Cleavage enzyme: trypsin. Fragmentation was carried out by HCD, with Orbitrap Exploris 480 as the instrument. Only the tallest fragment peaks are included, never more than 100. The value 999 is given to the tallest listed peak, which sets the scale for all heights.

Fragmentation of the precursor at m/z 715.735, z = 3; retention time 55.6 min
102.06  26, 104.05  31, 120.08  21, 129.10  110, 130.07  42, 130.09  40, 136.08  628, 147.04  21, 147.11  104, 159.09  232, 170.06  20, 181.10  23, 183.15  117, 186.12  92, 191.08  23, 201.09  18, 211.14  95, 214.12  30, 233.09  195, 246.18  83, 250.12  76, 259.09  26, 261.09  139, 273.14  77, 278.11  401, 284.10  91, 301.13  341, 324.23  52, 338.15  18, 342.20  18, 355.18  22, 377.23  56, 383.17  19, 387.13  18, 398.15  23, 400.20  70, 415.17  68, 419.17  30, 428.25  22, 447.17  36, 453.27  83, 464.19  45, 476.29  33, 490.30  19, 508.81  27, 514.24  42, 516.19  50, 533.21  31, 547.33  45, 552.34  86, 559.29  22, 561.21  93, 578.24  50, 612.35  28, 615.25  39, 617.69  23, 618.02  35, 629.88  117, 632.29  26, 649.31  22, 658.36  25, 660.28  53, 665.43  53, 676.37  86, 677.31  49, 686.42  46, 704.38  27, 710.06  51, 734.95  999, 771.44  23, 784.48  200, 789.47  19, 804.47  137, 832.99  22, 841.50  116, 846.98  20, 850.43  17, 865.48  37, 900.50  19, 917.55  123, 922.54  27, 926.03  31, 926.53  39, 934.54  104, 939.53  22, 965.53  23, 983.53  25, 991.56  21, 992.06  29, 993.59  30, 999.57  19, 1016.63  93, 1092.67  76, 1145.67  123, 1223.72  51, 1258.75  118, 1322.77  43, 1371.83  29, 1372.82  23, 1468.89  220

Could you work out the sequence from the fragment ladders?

The precursor is at m/z 715.735, its charge is 3+, and its neutral mass is 2144.183 Da.

Starting from water plus a proton (19.018), the y series reads from the C-terminus:
y1 147.11: +128.09 = K
y2 246.18: +99.07 = V
y3 377.23: +131.05 = M
y4 476.29: +99.06 = V
y5 547.33: +71.04 = A
y6 676.37: +129.04 = E
y7 804.47: +128.10 = K
y8 917.55: +113.08 = L/I
y9 1016.63: +99.08 = V
y10 1145.67: +129.04 = E
y11 1258.75: +113.08 = L/I
y12 1371.83: +113.08 = L/I
y13 1468.89: +97.06 = P
From the last y ion up to MH+: 676.30 = unidentified residues

b ladder, read from the N-terminal end, beginning with a proton (1.007):
b2 278.11: +277.10 = a mass that would fit N + Y
b3 464.19: +186.08 = W
b4 578.24: +114.05 = N
b5 677.31: +99.07 = V

What the steps support is {277.10}WNVPLLEVLKEAVMVK; they leave the rest open. L is written for L/I.

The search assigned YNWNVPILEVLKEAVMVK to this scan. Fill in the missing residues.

YN accounts for the 277.10 gap (calc. 277.106).
Whole peptide: calculated 2144.170 Da, measured 2144.183.

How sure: 0.99
Peak identities: 734.95 (y13(2+)), 136.08 (imm(Y)), 278.11 (b2), 301.13 (int. NW), 159.09 (imm(W)), 1468.89 (y13), 784.48 (y14(2+)), 261.09 (b2-17), 804.47 (y7), 917.55 (y8), 1145.67 (y10), 1258.75 (y11), 183.15 (int. PI-28), 629.88 (y11(2+)), 841.50 (y15(2+)), 129.10 (y1-18), 934.54 (y16(2+)), 147.11 (y1), 211.14 (int. PI), 561.21 (b4-17), 1016.63 (y9), 186.12 (int. NV-28), 552.34 (int. PILEV), 676.37 (y6), 453.27 (int. PILE), 246.18 (y2), 273.14 (int. NW-28), 250.12 (a2), 400.20 (int. WNV), 415.17 (int. NWN), 377.23 (y3), 660.28 (b5-17), 665.43 (int. PILEVL), 324.23 (int. PIL), 710.06 (parent-17(3+)), 578.24 (b4), 677.31 (b5), 686.42 (y12(2+)), 547.33 (y5), 464.19 (b3), 514.24 (int. NWNV), 130.09 (y1-17), 926.53 (y16-17(2+) iso1), 447.17 (b3-17), 476.29 (y4), 104.05 (imm(M)), 926.03 (y16-17(2+)), 214.12 (int. NV), 1371.83 (y12), 992.06 (y17(2+) iso1), 508.81 (y9(2+)), 102.06 (imm(E)), 658.36 (y6-18), 832.99 (y15-17(2+)), 649.31 (a5), 428.25 (int. KEAV), 991.56 (y17(2+)), 342.20 (int. LEV), 201.09 (int. EA)